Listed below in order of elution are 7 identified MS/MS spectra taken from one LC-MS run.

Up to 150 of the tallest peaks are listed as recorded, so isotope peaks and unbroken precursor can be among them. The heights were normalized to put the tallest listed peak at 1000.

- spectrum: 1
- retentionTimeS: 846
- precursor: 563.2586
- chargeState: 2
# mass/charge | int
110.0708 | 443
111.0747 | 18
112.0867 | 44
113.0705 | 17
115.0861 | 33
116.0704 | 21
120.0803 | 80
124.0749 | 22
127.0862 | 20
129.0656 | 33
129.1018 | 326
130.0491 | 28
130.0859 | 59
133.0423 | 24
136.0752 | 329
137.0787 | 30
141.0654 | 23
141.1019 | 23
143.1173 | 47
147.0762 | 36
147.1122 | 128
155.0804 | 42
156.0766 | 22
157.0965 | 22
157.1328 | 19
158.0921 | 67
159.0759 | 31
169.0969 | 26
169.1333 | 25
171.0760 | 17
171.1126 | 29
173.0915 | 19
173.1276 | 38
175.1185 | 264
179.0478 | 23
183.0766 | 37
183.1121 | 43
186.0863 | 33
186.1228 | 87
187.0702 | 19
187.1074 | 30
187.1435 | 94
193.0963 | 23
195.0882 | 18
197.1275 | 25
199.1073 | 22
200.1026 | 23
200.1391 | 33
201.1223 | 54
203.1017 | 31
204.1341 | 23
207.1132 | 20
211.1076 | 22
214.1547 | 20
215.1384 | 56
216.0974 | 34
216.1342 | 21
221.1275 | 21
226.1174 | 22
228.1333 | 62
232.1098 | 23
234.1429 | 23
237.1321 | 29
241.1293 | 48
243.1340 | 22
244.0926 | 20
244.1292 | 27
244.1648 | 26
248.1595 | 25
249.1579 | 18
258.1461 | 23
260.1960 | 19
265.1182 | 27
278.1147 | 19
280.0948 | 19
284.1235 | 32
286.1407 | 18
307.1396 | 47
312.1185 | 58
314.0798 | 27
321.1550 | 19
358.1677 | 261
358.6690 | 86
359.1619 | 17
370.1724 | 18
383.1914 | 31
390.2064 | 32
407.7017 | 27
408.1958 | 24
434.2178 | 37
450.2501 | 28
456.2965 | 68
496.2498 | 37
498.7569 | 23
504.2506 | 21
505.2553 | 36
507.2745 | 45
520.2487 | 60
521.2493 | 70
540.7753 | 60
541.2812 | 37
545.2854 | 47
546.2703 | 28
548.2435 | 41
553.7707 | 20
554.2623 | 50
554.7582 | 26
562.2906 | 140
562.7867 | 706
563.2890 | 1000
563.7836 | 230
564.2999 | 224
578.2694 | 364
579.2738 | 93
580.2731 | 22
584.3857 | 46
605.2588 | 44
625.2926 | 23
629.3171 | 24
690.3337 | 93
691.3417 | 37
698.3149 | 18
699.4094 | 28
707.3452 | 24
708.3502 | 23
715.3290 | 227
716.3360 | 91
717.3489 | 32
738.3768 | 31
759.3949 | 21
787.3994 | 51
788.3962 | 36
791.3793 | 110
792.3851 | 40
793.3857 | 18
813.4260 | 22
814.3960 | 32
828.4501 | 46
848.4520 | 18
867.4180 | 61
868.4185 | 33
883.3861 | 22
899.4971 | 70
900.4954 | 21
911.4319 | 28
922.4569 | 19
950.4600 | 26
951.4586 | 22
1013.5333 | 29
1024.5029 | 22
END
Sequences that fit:
  [Gln->pyro-Glu]-QAEVHGMSQR | firm, 99%
Matched peaks: 175.1185 y1+; 390.2064 y3+; 521.2493 y4+; 578.2694 y5+; 715.3290 y6+; 358.1677 y6++; 814.3960 y7+; 407.7017 y7++; 183.0766 b2+; 312.1185 b3+; 548.2435 b5+; 158.0921 y1-NH3+; 155.0804 a2+; 284.1235 a3+; 520.2487 a5+; 110.0708 imm(H); 112.0867 imm(R-NH3); 111.0747 imm(H) iso1; 358.6690 y6++ iso1; 579.2738 y5+ iso1; 580.2731 y5+ iso2; 716.3360 y6+ iso1

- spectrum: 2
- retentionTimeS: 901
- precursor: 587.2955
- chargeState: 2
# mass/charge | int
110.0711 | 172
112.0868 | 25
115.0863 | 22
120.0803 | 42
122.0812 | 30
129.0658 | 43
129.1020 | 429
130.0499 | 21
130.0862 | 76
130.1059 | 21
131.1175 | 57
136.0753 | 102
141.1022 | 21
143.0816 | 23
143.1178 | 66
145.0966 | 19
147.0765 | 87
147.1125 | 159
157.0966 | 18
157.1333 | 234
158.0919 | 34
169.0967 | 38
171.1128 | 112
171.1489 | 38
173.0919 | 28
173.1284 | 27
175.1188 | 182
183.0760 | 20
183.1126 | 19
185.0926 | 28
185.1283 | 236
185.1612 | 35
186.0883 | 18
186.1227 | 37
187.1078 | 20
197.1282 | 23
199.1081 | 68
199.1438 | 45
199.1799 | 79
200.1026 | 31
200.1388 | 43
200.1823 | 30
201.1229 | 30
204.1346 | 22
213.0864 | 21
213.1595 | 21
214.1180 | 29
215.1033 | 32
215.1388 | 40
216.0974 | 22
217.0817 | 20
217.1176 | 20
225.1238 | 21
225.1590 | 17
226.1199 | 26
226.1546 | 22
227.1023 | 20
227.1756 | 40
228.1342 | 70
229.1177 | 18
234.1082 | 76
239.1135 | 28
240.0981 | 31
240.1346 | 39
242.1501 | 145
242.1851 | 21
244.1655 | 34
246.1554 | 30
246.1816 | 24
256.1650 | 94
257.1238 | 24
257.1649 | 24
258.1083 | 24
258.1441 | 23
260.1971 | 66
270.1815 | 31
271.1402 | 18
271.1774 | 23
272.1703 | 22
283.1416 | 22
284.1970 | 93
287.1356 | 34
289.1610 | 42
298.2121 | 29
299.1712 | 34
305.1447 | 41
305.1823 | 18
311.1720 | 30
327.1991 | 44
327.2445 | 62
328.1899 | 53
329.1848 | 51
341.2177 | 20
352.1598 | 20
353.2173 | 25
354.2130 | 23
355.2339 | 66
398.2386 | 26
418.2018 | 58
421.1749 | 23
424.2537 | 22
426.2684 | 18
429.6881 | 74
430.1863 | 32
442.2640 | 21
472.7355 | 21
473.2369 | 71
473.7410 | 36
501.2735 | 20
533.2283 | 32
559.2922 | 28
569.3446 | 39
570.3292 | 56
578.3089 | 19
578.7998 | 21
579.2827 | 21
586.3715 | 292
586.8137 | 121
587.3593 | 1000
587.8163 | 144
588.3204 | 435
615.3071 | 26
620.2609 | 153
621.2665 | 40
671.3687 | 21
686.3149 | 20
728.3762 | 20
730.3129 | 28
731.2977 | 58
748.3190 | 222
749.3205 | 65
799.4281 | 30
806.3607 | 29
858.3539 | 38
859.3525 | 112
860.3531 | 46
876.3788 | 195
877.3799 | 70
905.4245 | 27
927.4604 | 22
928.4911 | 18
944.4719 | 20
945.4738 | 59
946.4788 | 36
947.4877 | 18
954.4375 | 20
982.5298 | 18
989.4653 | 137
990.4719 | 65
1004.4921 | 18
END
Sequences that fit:
  ALLQQSDENR | firm, 99%
Matched peaks: 175.1188 y1+; 289.1610 y2+; 418.2018 y3+; 533.2283 y4+; 620.2609 y5+; 748.3190 y6+; 876.3788 y7+; 989.4653 y8+; 185.1283 b2+; 298.2121 b3+; 426.2684 b4+; 158.0919 y1-NH3+; 730.3129 y6-H2O+; 731.2977 y6-NH3+; 859.3525 y7-NH3+; 429.6881 y7-H2O++; 157.1333 a2+; 355.2339 int LLQ; 112.0868 imm(R-NH3); 430.1863 y7-H2O++ iso1; 621.2665 y5+ iso1; 749.3205 y6+ iso1; 860.3531 y7-NH3+ iso1; 877.3799 y7+ iso1; 990.4719 y8+ iso1

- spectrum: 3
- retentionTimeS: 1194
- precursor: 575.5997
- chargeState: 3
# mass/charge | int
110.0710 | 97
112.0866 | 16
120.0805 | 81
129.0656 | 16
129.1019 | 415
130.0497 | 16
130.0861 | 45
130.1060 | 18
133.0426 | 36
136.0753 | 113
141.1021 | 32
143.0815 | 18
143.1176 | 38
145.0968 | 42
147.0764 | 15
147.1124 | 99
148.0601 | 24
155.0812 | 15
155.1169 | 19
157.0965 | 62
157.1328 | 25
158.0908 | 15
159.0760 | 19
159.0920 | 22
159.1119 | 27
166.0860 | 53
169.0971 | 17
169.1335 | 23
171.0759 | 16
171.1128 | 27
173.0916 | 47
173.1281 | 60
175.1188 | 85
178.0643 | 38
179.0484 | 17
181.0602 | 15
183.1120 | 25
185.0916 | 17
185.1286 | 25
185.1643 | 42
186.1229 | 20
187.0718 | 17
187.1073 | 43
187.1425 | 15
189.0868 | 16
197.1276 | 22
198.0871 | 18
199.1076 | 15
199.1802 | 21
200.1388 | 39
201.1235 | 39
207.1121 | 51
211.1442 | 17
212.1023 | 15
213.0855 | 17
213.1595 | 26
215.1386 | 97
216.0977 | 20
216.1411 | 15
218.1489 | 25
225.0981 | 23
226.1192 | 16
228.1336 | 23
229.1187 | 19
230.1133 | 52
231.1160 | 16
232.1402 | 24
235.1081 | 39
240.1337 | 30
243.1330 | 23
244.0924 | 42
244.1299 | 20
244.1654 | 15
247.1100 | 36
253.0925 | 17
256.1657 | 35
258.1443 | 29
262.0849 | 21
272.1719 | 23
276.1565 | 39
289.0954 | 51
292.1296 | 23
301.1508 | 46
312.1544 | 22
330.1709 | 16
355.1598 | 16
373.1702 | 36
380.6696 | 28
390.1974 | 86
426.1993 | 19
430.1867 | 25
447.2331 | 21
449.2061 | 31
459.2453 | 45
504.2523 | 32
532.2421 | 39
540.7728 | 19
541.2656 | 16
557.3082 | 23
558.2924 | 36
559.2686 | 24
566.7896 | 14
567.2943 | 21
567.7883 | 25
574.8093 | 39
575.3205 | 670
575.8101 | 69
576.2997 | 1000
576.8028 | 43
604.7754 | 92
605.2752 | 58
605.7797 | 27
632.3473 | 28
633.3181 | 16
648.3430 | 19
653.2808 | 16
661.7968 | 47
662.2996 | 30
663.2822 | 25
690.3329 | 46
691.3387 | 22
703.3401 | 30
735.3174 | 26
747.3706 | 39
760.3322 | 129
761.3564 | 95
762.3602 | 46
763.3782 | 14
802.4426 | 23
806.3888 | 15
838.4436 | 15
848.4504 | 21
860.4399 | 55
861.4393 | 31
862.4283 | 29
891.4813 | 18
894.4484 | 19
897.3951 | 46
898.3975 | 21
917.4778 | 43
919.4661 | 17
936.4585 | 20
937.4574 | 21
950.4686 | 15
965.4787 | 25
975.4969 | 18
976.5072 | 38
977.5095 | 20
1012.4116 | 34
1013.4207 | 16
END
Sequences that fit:
  GVVM[Oxidation]NPVDHPMGGGEGR | firm, 99%
Matched peaks: 175.1188 y1+; 232.1402 y2+; 532.2421 y6+; 663.2822 y7+; 760.3322 y8+; 380.6696 y8++; 897.3951 y9+; 449.2061 y9++; 1012.4116 y10+; 604.7754 y12++; 661.7968 y13++; 735.3174 y14++; 157.0965 b2+; 256.1657 b3+; 158.0908 y1-NH3+; 653.2808 y13-NH3++; 129.1019 a2+; 244.0924 int GGE; 312.1544 int PVD; 426.1993 int NPVD; 110.0710 imm(H); 112.0866 imm(R-NH3); 130.1060 a2+ iso1; 605.2752 y12++ iso1; 605.7797 y12++ iso2; 662.2996 y13++ iso1; 898.3975 y9+ iso1; 1013.4207 y10+ iso1

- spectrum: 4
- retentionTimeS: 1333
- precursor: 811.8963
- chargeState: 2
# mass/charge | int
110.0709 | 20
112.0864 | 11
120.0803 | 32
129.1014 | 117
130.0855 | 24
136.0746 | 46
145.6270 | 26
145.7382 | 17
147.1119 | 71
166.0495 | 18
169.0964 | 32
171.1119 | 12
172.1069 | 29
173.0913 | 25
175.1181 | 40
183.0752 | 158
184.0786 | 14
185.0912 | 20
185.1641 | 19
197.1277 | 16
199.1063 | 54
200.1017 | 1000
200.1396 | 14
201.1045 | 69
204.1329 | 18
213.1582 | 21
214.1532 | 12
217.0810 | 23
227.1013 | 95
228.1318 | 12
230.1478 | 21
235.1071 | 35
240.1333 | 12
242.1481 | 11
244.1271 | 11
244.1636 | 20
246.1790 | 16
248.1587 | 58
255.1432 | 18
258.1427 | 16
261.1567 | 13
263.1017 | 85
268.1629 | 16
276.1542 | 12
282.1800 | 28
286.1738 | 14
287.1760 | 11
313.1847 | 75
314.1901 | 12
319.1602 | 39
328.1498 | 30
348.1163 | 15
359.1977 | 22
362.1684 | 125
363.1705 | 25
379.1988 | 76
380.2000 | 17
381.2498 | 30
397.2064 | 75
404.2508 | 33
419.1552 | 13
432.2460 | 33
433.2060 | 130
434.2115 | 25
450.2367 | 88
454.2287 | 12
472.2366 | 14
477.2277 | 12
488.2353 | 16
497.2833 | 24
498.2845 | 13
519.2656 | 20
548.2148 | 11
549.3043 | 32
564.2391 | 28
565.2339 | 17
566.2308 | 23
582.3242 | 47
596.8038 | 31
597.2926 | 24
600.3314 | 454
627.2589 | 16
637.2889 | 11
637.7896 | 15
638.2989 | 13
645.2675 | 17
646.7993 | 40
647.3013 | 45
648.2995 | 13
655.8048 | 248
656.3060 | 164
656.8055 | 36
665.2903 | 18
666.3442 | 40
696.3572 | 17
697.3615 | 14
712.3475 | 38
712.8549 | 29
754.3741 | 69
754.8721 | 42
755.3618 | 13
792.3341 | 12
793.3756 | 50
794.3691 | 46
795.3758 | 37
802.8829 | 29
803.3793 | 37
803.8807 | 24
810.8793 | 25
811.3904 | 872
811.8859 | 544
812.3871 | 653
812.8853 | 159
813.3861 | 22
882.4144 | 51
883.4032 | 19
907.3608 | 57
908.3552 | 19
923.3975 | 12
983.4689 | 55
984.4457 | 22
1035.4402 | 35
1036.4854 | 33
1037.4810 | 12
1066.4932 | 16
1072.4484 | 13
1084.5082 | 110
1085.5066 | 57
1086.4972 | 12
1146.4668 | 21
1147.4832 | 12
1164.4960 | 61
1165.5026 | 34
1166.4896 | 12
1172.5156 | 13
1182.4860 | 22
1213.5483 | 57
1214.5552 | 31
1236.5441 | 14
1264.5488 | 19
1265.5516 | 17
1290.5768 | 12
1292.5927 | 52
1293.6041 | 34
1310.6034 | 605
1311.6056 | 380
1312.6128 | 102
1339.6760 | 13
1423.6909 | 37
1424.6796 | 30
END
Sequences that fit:
  AQIPETTSEFDKEK | firm, 99%
Matched peaks: 147.1119 y1+; 276.1542 y2+; 404.2508 y3+; 666.3442 y5+; 882.4144 y7+; 983.4689 y8+; 1084.5082 y9+; 1213.5483 y10+; 1310.6034 y11+; 655.8048 y11++; 1423.6909 y12+; 712.3475 y12++; 200.1017 b2+; 313.1847 b3+; 129.1014 y1-H2O+; 130.0855 y1-NH3+; 258.1427 y2-H2O+; 1066.4932 y9-H2O+; 1292.5927 y11-H2O+; 646.7993 y11-H2O++; 183.0752 b2-NH3+; 172.1069 a2+; 802.8829 p-H2O++; 803.3793 p-NH3++; 199.1063 int PE-CO; 214.1532 int QI-CO; 217.0810 int SE; 227.1013 int PE; 235.1071 int FD-CO; 242.1481 int QI; 244.1271 int DK; 263.1017 int FD; 328.1498 int PET; 645.2675 int PETTSE; 120.0803 imm(F); 184.0786 b2-NH3+ iso1; 201.1045 b2+ iso1; 314.1901 b3+ iso1; 647.3013 y11-H2O++ iso1; 656.3060 y11++ iso1; 656.8055 y11++ iso2; 712.8549 y12++ iso1; 803.8807 p-NH3++ iso1; 1085.5066 y9+ iso1; 1214.5552 y10+ iso1; 1293.6041 y11-H2O+ iso1; 1311.6056 y11+ iso1; 1312.6128 y11+ iso2

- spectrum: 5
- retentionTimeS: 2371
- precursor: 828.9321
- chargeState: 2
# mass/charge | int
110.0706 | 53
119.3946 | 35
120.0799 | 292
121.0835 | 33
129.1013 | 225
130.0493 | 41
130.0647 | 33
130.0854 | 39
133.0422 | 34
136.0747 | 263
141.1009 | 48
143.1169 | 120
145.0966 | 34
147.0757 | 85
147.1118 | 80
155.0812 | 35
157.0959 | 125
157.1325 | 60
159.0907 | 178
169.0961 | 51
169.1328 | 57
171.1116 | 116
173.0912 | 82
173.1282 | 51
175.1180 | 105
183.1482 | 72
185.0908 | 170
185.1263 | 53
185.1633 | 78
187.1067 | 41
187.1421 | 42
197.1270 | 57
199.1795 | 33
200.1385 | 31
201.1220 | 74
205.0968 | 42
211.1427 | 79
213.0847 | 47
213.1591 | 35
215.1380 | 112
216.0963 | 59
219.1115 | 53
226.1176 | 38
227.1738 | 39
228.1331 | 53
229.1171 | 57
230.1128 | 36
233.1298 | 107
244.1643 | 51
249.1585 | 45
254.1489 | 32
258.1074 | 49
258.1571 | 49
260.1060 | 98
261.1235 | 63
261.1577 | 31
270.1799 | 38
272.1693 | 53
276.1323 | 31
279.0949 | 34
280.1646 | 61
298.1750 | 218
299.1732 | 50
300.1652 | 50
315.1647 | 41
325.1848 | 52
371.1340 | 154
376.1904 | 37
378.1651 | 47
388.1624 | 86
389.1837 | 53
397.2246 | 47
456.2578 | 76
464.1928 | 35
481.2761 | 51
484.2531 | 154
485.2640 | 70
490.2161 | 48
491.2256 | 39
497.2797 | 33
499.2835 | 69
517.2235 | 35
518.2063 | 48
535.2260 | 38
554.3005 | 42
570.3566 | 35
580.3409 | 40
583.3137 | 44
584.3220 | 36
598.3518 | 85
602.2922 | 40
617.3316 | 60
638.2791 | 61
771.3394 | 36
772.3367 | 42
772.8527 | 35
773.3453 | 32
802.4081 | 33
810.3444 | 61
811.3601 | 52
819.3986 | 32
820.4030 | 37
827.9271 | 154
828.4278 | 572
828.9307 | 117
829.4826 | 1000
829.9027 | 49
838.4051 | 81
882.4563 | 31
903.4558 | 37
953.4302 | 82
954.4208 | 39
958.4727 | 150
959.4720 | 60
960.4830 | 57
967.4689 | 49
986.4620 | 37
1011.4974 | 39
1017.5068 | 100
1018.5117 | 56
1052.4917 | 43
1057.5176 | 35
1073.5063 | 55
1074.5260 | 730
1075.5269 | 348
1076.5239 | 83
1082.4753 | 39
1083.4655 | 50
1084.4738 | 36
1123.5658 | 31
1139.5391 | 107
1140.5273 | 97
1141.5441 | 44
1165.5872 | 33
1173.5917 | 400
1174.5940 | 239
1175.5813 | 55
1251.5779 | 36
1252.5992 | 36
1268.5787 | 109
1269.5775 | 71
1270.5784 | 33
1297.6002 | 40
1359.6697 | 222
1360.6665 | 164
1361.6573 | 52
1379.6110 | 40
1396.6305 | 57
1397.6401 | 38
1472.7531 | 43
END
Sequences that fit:
  SPIWVGGGTTFGPQPR | firm, 99%
Matched peaks: 175.1180 y1+; 272.1693 y2+; 497.2797 y4+; 554.3005 y5+; 802.4081 y7+; 903.4558 y8+; 1017.5068 y10+; 1074.5260 y11+; 1173.5917 y12+; 1359.6697 y13+; 1472.7531 y14+; 185.0908 b2+; 298.1750 b3+; 484.2531 b4+; 583.3137 b5+; 280.1646 b3-H2O+; 157.0959 a2+; 270.1799 a3+; 456.2578 a4+; 820.4030 p-NH3++; 216.0963 int GGT; 120.0799 imm(F); 159.0907 imm(W); 121.0835 imm(F) iso1; 1018.5117 y10+ iso1; 1075.5269 y11+ iso1; 1076.5239 y11+ iso2; 1174.5940 y12+ iso1; 1360.6665 y13+ iso1

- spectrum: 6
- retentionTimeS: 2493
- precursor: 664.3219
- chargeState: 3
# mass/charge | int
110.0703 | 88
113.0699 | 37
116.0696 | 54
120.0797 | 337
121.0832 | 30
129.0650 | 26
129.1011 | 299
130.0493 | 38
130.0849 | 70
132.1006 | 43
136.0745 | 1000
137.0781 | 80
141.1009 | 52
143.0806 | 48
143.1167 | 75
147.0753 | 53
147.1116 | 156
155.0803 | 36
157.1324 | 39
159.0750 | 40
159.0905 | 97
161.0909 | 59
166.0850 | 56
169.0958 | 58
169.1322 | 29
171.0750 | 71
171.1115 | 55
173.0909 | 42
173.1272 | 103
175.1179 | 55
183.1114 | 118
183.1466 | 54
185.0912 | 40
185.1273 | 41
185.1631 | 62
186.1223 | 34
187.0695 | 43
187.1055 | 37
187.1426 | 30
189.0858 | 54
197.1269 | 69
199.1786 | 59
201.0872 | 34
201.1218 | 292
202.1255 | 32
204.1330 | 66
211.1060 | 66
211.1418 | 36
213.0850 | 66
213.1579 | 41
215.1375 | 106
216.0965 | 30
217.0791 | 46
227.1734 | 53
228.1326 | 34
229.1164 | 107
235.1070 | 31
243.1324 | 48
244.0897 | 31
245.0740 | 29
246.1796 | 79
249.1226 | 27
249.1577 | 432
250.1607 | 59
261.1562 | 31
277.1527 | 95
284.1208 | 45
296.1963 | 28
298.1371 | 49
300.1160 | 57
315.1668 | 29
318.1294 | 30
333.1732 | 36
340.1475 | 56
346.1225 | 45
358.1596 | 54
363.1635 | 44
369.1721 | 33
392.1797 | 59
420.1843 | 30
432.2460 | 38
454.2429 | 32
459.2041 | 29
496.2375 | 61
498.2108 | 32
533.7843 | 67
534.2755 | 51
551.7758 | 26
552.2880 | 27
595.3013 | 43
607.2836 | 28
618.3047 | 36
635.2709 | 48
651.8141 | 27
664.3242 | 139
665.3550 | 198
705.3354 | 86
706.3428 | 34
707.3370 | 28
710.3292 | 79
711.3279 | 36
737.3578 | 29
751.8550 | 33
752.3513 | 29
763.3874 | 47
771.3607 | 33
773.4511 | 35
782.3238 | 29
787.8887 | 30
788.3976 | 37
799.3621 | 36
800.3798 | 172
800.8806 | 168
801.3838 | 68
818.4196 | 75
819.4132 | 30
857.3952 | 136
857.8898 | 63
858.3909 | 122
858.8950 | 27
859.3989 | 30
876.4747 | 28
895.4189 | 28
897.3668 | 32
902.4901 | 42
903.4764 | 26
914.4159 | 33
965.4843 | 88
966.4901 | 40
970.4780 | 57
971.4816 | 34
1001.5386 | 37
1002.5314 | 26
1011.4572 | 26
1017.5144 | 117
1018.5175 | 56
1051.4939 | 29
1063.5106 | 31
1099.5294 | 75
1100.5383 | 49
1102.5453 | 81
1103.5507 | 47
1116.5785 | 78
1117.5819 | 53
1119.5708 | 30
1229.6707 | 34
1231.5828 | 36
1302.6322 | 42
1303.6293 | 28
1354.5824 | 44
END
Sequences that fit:
  YLDPAEAEHFISGEGEVK | firm, 99%
Matched peaks: 147.1116 y1+; 246.1796 y2+; 432.2460 y4+; 618.3047 y6+; 705.3354 y7+; 818.4196 y8+; 965.4843 y9+; 1102.5453 y10+; 551.7758 y10++; 1231.5828 y11+; 1302.6322 y12+; 651.8141 y12++; 751.8550 y14++; 800.3798 y15++; 277.1527 b2+; 392.1797 b3+; 129.1011 y1-H2O+; 130.0849 y1-NH3+; 707.3370 y13-H2O++; 249.1577 a2+; 244.0897 int GEG; 284.1208 int DPA; 298.1371 int PAE; 369.1721 int PAEA; 635.2709 int PAEAEH; 110.0703 imm(H); 120.0797 imm(F); 136.0745 imm(Y); 121.0832 imm(F) iso1; 137.0781 imm(Y) iso1; 250.1607 a2+ iso1; 706.3428 y7+ iso1; 752.3513 y14++ iso1; 800.8806 y15++ iso1; 801.3838 y15++ iso2; 966.4901 y9+ iso1; 1103.5507 y10+ iso1; 1303.6293 y12+ iso1

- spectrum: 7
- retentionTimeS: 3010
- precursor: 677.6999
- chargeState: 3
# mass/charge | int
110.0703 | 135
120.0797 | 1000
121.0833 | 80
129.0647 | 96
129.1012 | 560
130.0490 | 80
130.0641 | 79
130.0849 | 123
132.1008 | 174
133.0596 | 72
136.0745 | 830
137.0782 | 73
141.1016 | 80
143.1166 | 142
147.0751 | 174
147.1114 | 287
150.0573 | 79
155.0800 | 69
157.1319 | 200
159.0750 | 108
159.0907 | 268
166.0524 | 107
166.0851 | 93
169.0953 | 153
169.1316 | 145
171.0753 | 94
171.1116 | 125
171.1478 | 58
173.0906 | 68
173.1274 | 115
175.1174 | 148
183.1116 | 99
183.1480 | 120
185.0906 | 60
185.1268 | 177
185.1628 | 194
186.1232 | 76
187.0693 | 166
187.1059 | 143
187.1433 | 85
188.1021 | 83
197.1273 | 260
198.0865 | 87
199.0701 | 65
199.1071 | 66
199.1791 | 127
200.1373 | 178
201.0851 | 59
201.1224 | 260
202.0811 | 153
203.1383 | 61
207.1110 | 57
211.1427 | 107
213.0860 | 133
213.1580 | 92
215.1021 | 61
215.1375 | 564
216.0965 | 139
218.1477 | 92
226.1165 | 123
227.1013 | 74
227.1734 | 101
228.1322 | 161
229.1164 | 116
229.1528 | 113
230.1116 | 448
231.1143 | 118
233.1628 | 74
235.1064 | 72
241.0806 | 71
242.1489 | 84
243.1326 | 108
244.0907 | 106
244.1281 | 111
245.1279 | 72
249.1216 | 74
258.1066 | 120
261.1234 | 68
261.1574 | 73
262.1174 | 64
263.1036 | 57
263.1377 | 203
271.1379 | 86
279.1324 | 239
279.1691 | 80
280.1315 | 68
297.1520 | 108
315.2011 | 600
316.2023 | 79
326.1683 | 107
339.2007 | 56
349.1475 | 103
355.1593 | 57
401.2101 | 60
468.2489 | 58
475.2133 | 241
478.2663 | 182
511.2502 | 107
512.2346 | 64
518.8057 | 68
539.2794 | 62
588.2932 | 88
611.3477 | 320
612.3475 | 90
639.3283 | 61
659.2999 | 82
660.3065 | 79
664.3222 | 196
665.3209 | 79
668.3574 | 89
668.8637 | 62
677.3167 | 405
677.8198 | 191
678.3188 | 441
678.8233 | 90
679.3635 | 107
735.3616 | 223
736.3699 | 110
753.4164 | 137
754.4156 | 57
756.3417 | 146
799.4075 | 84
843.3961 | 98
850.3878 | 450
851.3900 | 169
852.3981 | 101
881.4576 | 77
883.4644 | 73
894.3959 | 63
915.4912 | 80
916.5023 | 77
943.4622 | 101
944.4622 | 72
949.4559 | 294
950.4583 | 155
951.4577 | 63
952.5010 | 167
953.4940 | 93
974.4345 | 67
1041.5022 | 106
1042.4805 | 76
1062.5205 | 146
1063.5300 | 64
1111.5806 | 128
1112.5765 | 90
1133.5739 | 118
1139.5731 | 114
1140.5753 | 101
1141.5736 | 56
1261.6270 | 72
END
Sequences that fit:
  QSVVDKIQALVDAGEYPAK | firm, 99%
Matched peaks: 147.1114 y1+; 218.1477 y2+; 315.2011 y3+; 478.2663 y4+; 664.3222 y6+; 735.3616 y7+; 850.3878 y8+; 949.4559 y9+; 1133.5739 y11+; 1261.6270 y12+; 216.0965 b2+; 129.1012 y1-H2O+; 130.0849 y1-NH3+; 200.1373 y2-H2O+; 201.1224 y2-NH3+; 198.0865 b2-H2O+; 199.0701 b2-NH3+; 297.1520 b3-H2O+; 511.2502 b5-H2O+; 512.2346 b5-NH3+; 753.4164 b7-NH3+; 881.4576 b8-NH3+; 952.5010 b9-NH3+; 188.1021 a2+; 244.0907 int DAG; 258.1066 int AGE; 136.0745 imm(Y); 137.0782 imm(Y) iso1; 316.2023 y3+ iso1; 665.3209 y6+ iso1; 736.3699 y7+ iso1; 754.4156 b7-NH3+ iso1; 851.3900 y8+ iso1; 852.3981 y8+ iso2; 950.4583 y9+ iso1; 951.4577 y9+ iso2

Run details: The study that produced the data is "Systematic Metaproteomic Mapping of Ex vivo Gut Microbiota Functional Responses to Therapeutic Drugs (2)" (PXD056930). Enzymatic digestion was performed using trypsin. Note that the data were acquired on Orbitrap Exploris 480 with HCD fragmentation.